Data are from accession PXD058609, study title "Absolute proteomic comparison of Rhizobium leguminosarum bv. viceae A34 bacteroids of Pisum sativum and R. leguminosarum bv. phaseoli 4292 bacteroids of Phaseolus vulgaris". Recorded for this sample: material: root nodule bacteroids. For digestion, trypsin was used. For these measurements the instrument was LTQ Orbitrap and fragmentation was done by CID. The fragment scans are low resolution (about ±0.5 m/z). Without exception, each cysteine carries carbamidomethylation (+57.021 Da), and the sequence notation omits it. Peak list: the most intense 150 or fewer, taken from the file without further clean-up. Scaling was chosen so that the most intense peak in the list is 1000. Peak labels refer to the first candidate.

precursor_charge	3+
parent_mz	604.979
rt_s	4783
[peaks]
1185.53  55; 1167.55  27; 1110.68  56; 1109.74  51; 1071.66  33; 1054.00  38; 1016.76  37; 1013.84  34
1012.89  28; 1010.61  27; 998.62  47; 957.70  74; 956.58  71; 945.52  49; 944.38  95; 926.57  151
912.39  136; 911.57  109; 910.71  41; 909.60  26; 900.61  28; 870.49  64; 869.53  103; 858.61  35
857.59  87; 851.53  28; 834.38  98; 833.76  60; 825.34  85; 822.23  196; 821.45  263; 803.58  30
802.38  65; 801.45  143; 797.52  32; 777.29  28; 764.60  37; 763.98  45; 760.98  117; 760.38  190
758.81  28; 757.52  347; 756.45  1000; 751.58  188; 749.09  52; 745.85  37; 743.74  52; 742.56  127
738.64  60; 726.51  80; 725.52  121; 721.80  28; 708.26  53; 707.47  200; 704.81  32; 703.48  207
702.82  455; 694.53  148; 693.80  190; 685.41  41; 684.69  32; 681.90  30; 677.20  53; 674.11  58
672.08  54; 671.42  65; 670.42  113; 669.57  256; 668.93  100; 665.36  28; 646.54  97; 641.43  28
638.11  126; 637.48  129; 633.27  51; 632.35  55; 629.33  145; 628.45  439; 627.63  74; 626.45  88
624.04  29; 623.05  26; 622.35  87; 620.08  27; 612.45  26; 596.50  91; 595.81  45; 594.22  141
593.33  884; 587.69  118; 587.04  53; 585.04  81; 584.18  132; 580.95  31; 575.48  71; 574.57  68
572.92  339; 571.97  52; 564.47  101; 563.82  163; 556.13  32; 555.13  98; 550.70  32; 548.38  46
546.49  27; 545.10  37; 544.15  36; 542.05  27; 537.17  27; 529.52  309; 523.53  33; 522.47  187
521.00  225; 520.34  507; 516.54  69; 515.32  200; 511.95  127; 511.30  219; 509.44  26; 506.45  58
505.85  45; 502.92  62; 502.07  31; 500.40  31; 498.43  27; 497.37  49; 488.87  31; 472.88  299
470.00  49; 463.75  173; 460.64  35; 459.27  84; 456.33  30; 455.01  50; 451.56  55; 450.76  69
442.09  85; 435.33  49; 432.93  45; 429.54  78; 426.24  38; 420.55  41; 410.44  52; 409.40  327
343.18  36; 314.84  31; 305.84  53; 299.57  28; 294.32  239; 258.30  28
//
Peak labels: y_2 at 294.32; y_3 at 409.40; y_4 at 522.47; y_5 at 669.57; y_6 at 756.45; y_7 at 869.53; y_8 at 956.58; y_9 at 1071.66; y_10++ at 593.33; b_5 at 515.32; b_6 at 628.45; b_7 at 742.56; b_8 at 857.59; b_9 at 944.38; b_9++ at 472.88; b_10++ at 529.52; b_11++ at 572.92; b_12++ at 646.54; b_13++ at 702.82; b_14++ at 760.38; b_15++ at 834.38; b_7-NH3 at 725.52; b_9-H2O at 926.57; b_10-H2O++ at 520.34; b_12-H2O++ at 637.48; b_14-H2O++ at 751.58; y_3 isotope at 410.44; y_4 isotope at 523.53; b_6 isotope at 629.33; y_5 isotope at 670.42; b_7 isotope at 743.74; y_6 isotope at 757.52; b_8 isotope at 858.61; y_7 isotope at 870.49; b_9 isotope at 945.52
Candidates:
#1 RADATINDSLSFLDFK	99%
Mods: none; Elemental formula: C80H125N21O27; Explained intensity: 50%; Order not fixed by the main ion series: R1-T5